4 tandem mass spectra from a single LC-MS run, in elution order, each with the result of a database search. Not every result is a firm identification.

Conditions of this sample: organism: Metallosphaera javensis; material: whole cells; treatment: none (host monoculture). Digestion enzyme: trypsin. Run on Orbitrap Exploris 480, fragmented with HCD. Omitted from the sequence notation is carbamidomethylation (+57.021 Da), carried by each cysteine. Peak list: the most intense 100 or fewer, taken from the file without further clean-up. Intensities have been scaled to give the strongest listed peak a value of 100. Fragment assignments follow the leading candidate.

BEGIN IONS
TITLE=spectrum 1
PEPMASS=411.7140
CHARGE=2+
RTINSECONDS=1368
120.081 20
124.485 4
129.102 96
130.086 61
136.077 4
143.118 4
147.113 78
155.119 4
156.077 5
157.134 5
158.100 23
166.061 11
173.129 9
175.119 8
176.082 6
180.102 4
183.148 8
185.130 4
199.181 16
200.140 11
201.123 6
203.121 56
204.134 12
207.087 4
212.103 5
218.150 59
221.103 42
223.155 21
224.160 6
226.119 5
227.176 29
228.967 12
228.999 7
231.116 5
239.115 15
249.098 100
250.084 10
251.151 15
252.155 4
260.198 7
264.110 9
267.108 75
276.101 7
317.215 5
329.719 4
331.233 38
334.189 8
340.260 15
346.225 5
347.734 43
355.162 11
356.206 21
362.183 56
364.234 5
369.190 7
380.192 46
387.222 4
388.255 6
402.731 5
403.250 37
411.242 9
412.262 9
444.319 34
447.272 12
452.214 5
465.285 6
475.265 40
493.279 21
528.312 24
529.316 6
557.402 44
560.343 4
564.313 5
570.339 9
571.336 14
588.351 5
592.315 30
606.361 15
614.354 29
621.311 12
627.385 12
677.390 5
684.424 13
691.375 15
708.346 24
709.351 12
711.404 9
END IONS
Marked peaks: y1 +K at 147.113, y2 +G at 204.134, y3 +L at 317.215, y4 +A at 388.255, y6 +GM[Oxidation] at 592.315, y7 +V at 691.375, b2 +MV at 231.116, y1-18 at 129.102, y1-17 at 130.086, y6-64 at 528.312, y7-64 at 627.385, a2 at 203.121, y6-64 isotope at 529.316
Best match: MVGM[Oxidation]ALGK (prob. 90%)
Formula: C34H63N9O10S2 | Calculated mass: 821.4139 Da | Backbone bonds with an ion: 6 of 7 | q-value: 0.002
Likely interfering peptide: EHIILAK (2+, m/z 412.26): y2 at 218.150, b2 at 267.108, y3 at 331.233, b3 at 380.192, y4 at 444.319, b4 at 493.279, y5 at 557.402, b5 at 606.361

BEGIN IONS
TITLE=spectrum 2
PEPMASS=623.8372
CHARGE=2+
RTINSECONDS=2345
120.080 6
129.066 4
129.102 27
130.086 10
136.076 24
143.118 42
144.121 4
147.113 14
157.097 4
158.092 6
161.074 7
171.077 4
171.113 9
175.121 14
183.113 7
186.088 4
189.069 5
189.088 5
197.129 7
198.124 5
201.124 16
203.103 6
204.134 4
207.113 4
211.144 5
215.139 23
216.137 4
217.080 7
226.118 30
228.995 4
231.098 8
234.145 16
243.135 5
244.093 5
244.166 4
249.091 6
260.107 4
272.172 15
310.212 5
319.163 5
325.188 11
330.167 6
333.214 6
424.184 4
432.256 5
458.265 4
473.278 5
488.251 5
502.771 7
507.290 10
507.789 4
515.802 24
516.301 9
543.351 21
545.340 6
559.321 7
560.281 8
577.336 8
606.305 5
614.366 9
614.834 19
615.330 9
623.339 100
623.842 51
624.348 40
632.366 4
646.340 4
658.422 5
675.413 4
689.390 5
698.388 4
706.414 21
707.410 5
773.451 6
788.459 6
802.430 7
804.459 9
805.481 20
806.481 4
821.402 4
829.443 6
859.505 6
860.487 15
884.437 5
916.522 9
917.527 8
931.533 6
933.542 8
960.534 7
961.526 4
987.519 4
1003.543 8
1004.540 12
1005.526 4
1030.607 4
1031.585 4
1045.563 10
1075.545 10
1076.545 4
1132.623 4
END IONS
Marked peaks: y1 +K at 147.113, y2 +S at 234.145, y3 +V at 333.214, y5 +PL at 543.351, y6 +Y at 706.414, y7 +V at 805.481, y8 +Q at 933.542, y9^2+ +P at 515.802, y10^2+ +S at 559.321, b2 +ES at 217.080, y1-18 at 129.102, y1-17 at 130.086, y2-18 at 216.137, y6-17 at 689.390, y7-17 at 788.459, y8-17 at 916.522, y8-18^2+ at 458.265, y9-17^2+ at 507.290, b4-18 at 424.184, a2 at 189.088, parent-18^2+ at 614.834, parent^2+ at 623.842, internal-PLV at 310.212, internal-PQV at 325.188, internal-VYPL at 473.278, internal-PQVY at 488.251, internal-PQVYPL at 698.388, Imm-Y at 136.076, y9-17^2+ isotope at 507.789, y9^2+ isotope at 516.301, parent-18^2+ isotope at 615.330, parent^2+ isotope at 624.348, y6 isotope at 707.410, y7 isotope at 806.481, y8-17 isotope at 917.527
Best match: ESPQVYPLVSK (prob. 99%)
Formula: C57H91N13O18 | Calculated mass: 1245.6605 Da | Backbone bonds with an ion: 9 of 10 | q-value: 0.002

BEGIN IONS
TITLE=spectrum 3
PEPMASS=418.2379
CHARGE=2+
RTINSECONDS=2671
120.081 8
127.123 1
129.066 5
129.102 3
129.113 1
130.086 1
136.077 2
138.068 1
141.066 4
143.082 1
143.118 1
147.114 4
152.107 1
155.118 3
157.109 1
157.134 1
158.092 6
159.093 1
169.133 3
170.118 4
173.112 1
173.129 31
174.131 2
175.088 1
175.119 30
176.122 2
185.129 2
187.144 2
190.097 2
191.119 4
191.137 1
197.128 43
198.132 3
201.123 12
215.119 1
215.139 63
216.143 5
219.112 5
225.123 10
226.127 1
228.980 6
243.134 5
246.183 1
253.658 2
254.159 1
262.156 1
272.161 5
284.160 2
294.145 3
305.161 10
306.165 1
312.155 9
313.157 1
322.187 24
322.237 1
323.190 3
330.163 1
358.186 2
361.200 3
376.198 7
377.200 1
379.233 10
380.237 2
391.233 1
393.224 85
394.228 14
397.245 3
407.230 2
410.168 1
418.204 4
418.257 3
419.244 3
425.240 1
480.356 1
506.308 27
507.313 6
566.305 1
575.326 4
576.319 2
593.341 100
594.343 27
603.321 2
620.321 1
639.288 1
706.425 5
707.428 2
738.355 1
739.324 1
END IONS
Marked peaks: y1 +R at 175.119, y2 +F at 322.187, y3 +A at 393.224, y4 +L at 506.308, y4^2+ at 253.658, y5 +S at 593.341, y6 +L at 706.425, b2 +EL at 243.134, b3 +S at 330.163, y1-18 at 157.109, y1-17 at 158.092, y2-17 at 305.161, y3-17 at 376.198, y5-18 at 575.326, y5-17 at 576.319, b2-18 at 225.123, b3-18 at 312.155, b4-18 at 425.240, a2 at 215.139, internal-LA-28 at 157.134, internal-LS-28 at 173.129, internal-LA at 185.129, internal-AF-28 at 191.119, internal-LS at 201.123, internal-AF at 219.112, internal-SLA at 272.161, Imm-F at 120.081, Imm-R at 129.113, internal-LS-28 isotope at 174.131, y1 isotope at 176.122, a2 isotope at 216.143, b2-18 isotope at 226.127, y4^2+ isotope at 254.159, y2-17 isotope at 306.165, b3-18 isotope at 313.157, y2 isotope at 323.190, y3-17 isotope at 377.200, y3 isotope at 394.228, y4 isotope at 507.313, y5 isotope at 594.343, y6 isotope at 707.428
Best match: ELSLAFR (prob. 98%)
Formula: C38H62N10O11 | Calculated mass: 834.4600 Da | Backbone bonds with an ion: 6 of 6 | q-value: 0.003

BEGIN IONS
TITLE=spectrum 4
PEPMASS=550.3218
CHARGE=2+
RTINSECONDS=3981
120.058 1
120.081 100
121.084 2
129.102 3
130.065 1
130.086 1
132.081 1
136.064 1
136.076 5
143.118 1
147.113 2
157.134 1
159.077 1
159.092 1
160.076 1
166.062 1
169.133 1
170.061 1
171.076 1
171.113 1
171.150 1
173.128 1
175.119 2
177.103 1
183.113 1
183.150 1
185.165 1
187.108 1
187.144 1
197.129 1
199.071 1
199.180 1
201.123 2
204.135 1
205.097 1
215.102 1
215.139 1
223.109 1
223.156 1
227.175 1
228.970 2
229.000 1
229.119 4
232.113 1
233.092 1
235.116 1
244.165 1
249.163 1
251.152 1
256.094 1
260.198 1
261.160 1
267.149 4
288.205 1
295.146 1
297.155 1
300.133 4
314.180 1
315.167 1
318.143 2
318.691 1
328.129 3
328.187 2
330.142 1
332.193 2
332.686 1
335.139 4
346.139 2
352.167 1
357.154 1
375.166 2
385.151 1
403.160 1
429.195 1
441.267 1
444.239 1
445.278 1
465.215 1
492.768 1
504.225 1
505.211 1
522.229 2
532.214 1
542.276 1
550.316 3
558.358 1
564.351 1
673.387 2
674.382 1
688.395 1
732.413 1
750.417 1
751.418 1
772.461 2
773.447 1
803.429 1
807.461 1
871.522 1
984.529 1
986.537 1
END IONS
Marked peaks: y1 +K at 147.113, y2 +I at 260.198, y8 at 772.461, y9^2+ +D at 444.239, y10 +V at 986.537, b3 +LVD at 328.187, b4 +L at 441.267, y1-18 at 129.102, y1-17 at 130.086, a2 at 185.165
Best match: LVDLSSAPGIK (prob. 50%)